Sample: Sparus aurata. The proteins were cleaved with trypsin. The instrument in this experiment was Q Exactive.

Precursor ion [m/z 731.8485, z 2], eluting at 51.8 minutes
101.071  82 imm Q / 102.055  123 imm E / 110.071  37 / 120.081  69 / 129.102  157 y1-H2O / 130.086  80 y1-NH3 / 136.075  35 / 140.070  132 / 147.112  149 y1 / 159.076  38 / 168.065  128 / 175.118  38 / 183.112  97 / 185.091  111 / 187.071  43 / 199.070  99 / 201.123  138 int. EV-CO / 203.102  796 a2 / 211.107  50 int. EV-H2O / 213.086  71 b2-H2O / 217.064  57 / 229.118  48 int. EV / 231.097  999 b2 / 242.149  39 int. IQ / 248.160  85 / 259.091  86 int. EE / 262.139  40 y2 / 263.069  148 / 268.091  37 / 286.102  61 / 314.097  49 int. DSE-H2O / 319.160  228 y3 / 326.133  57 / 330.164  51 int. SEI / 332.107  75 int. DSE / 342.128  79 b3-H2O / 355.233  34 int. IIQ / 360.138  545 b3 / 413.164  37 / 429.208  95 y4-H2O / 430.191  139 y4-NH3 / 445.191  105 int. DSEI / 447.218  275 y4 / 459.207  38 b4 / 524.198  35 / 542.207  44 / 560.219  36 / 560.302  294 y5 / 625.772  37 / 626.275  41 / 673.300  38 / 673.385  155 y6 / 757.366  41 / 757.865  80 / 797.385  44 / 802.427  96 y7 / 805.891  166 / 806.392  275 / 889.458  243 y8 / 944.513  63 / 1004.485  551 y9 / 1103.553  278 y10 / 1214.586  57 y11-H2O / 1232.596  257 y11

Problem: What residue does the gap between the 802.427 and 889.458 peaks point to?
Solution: Measured gap 87.031 versus residue mass 87.032: a match to serine (S).

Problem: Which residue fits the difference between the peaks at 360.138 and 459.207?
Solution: They sit 99.069 apart, and that matches valine (V) (residue mass 99.068).

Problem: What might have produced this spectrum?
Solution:
- TEEVDSEIIQGDK | 99%

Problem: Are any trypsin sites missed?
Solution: No missed cleavages.